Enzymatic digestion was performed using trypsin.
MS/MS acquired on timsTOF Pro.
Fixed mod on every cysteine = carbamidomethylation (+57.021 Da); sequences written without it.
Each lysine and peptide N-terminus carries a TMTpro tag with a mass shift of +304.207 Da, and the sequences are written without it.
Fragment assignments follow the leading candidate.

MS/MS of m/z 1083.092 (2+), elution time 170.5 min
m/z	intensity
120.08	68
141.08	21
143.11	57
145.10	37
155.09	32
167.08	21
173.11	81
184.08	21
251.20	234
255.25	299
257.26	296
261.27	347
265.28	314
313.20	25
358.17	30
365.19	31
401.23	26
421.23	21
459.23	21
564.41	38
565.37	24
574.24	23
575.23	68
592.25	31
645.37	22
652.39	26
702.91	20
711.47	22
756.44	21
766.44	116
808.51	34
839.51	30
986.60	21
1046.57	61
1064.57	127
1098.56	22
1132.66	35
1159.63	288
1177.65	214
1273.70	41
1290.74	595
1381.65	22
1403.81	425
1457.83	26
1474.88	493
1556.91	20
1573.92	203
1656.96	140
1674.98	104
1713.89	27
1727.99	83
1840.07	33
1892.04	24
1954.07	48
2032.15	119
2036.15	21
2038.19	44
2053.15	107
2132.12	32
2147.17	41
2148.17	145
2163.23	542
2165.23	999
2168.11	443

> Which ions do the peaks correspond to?
Imm-F (120.08); internal TAAN (358.17); b2 (565.37); y6-H2O (574.24); y6-NH3 (575.23); y6 (592.25); b3 (652.39); b4 (766.44); b7-H2O (1046.57); b7 (1064.57); b8-H2O (1159.63); b8 (1177.65); b9-NH3 (1273.70); b9 (1290.74); b10 (1403.81); b11-NH3 (1457.83); b11 (1474.88); b12-NH3 (1556.91); b12 (1573.92); b13-H2O (1656.96); b13 (1674.98); y17 (1713.89); b14-H2O (1727.99); b17 (2032.15)

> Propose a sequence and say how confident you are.
FISNPNSIILAVTAANTD [secure]

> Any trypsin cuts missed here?
Zero missed sites.

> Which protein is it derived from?
Dynamin-1-like protein (Dnm1l, A0A8C2QMP3), residues 186 to 203; the same sequence is also encoded elsewhere (other genes: 1).

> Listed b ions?
b2, b3, b4, b7, b8, b9, b10, b11, b12, b13 and b17.

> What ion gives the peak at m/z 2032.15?
m/z: 2032.15 | Ion: b17 | Description: the first 17 residues (FISNPNSIILAVTAANT), charge 1+